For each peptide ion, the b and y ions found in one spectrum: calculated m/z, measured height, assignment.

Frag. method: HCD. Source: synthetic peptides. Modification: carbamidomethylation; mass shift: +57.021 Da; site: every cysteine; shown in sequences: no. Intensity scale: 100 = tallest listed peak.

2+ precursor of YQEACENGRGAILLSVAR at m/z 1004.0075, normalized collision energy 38
{175.119, 100} [y1+],
{246.156, 15} [y2+],
{292.129, 89} [b2+],
{345.224, 6} [y3+],
{421.172, 45} [b3+],
{432.257, 35} [y4+],
{492.209, 7} [b4+],
{545.341, 23} [y5+],
{556.849, 5} [y11++],
{613.870, 43} [y12++],
{618.757, 16} [b11++],
{658.425, 33} [y6+],
{675.299, 5} [b12++],
{678.391, 16} [y13++],
{771.509, 16} [y7+],
{793.925, 60} [y15++],
{842.546, 7} [y8+],
{858.446, 5} [y16++],
{899.567, 50} [y9+],
{1108.448, 21} [b9+],
{1349.590, 8} [b12+]

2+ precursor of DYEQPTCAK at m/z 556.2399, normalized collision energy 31
{147.113, 3} [y1+],
{218.150, 4} [y2+],
{279.098, 34} [b2+],
{288.644, 8} [y5++],
{378.181, 13} [y3+],
{408.140, 13} [b3+],
{479.228, 9} [y4+],
{536.199, 1} [b4+],
{576.281, 100} [y5+],
{704.340, 8} [y6+],
{833.382, 26} [y7+]

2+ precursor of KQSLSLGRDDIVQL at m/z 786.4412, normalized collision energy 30
{132.102, 6} [y1+],
{257.161, 27} [b2+],
{260.160, 52} [y2+],
{344.193, 12} [b3+],
{359.229, 13} [y3+],
{457.277, 13} [b4+],
{472.313, 2} [y4+],
{493.275, 3} [b9++],
{514.790, 1} [y9++],
{544.309, 7} [b5+],
{550.788, 68} [b10++],
{607.330, 56} [b11++],
{656.865, 80} [b12++],
{714.414, 1} [b7+],
{720.894, 100} [b13++],
{722.394, 3} [y13++],
{858.468, 3} [y7+],
{870.516, 4} [b8+],
{915.489, 24} [y8+],
{985.543, 9} [b9+],
{1028.573, 17} [y9+],
{1100.569, 24} [b10+],
{1115.605, 38} [y10+],
{1213.654, 23} [b11+],
{1228.690, 14} [y11+],
{1312.722, 35} [b12+],
{1315.722, 43} [y12+],
{1443.780, 3} [y13+]